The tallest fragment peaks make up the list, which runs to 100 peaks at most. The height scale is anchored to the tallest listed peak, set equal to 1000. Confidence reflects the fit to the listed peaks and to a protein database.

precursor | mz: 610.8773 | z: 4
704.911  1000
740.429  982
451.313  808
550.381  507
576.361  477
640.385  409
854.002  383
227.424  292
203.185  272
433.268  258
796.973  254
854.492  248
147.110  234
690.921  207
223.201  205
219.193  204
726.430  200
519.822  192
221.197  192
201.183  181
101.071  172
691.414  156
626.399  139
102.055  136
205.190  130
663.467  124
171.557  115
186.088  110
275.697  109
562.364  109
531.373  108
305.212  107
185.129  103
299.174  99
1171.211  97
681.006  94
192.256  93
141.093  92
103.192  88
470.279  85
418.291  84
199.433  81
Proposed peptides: {"(+304.21)-QVVRPPGLQEAINALVK(+304.21)": "99%"}
Mods: an iTRAQ 8-plex tag on the N-terminus and an iTRAQ 8-plex tag on K17; Formula: C96[13C]14H190N30[15N]2O29; Theoretical neutral mass: 2439.4787 Da; Share of listed intensity explained: 62%; Bonds covered: 11 of 16; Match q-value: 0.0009; Precursor neutral mass: 2439.480 Da; Stretches of unproven order: V2-G7
Assignments: 451.313 (y1 +K(+304.21)) | 550.381 (y2 +V) | 275.697 (y2 2+) | 663.467 (y3 +L) | 433.268 (b1 +(+304.21)-Q) | 519.822 (b7 2+) | 576.361 (b8 2+ +L) | 640.385 (b9 2+ +Q) | 704.911 (b10 2+ +E) | 740.429 (b11 2+ +A) | 796.973 (b12 2+ +I) | 854.002 (b13 2+ +N) | 185.129 (internal AI) | 186.088 (internal NA) | 101.071 (Q immonium) | 102.055 (E immonium) | 305.212 (tag ion)

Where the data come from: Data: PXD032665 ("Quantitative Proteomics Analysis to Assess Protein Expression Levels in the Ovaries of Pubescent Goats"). The sample was obtained from Capra hircus. Peptides were produced with trypsin as the protease. The instrument was Q Exactive HF.